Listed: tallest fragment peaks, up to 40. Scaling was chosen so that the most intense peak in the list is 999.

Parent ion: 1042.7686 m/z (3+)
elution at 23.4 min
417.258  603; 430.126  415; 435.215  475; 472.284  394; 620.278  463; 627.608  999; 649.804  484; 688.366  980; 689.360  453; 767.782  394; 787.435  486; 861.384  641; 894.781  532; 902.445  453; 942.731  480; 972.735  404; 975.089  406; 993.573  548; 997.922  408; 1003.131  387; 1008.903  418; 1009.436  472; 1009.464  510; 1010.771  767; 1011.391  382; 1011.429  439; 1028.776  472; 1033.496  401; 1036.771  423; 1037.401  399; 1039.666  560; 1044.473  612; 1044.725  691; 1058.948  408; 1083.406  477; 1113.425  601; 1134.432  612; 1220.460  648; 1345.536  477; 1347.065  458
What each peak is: none made
Ranked matches: unidentified
Precursor neutral mass: 3125.284 Da

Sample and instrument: The sample was sourced from Homo sapiens. Experimental condition: strain: HEK293T; material: cell lysate; extract: TiO2 phosphopeptide enrichment. For digestion, trypsin was used.